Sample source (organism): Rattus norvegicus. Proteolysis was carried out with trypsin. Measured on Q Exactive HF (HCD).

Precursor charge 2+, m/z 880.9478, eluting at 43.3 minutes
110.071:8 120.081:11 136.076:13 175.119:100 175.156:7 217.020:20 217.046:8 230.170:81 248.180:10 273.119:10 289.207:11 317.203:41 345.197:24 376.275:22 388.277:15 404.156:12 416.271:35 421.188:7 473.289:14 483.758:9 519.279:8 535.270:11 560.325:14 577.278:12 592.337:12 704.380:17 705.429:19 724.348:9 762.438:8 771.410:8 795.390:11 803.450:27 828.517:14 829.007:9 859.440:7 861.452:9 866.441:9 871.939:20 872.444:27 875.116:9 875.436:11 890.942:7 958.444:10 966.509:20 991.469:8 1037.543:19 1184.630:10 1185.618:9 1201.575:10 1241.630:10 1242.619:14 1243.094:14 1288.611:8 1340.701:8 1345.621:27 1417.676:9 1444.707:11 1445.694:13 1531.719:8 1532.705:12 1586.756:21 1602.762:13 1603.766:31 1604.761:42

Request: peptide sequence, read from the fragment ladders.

For the precursor at m/z 880.9478 in charge state 2+, the neutral mass is 1759.881 Da.

Reading from the C-terminal end, the y series starts at water plus a proton (19.018):
y1 175.119: +156.101 = R
y3 421.188: +246.069 = a gap (could be D + M, in either order)
y? 577.278: +156.090 = a gap (could be R, or G + V, in either order)
y? 724.348: +147.070 = F
y? 795.390: +71.042 = A
y? 958.444: +163.054 = Y
y? 1201.575: +243.131 = a gap (could be R + S, in either order)
y? 1288.611: +87.036 = S
y? 1345.621: +57.010 = G
y? 1444.707: +99.086 = V
Difference between MH+ and the last y ion: 316.18 = S with the terminal +229.16

b ions: N-terminus first, starting mass one proton (1.007):
b1 317.203: +316.196 = S with the terminal +229.16
b2 416.271: +99.068 = V
b3 473.289: +57.018 = G
b4 560.325: +87.036 = S
b6 704.380: +144.055 = a gap (could be G + S, in either order)
b7 803.450: +99.070 = V
b8 966.509: +163.059 = Y
b9 1037.543: +71.034 = A
b10 1184.630: +147.087 = F
b12 1340.701: +156.071 = a gap (could be G + V, in either order)
b14 1586.756: +246.055 = a gap (could be D + M, in either order)
Subtracting water and the last b ion from MH+: 156.12 = R

The steps fix [+229.1629]-SVGS{144.055}VYAF{156.071}{246.055}R, where a mass stands for residues that they leave open.

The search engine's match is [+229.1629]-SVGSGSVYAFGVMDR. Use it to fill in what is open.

GS accounts for the 144.055 gap (calc. 144.053).
GV accounts for the 156.071 gap (calc. 156.090).
MD accounts for the 246.055 gap (calc. 246.067).
Whole peptide: calculated 1759.877 Da, measured 1759.881.

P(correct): 0.99
What each peak is:
| m/z | ion |
|---|---|
| 175.12 | y1 |
| 421.19 | y3 |
| 577.28 | y5 |
| 724.35 | y6 |
| 795.39 | y7 |
| 958.44 | y8 |
| 1201.58 | y11 |
| 1288.61 | y12 |
| 1345.62 | y13 |
| 1444.71 | y14 |
| 317.20 | b1 |
| 416.27 | b2 |
| 473.29 | b3 |
| 560.33 | b4 |
| 704.38 | b6 |
| 803.45 | b7 |
| 966.51 | b8 |
| 1037.54 | b9 |
| 1184.63 | b10 |
| 1241.63 | b11 |
| 1340.70 | b12 |
| 1586.76 | b14 |
| 273.12 | y2-17 |
| 404.16 | y3-17 |
| 289.21 | a1 |
| 388.28 | a2 |
| 871.94 | p-18^2 |
| 872.44 | p-17^2 |
| 120.08 | Imm-F |
| 136.08 | Imm-Y |
| 230.17 | intact tag |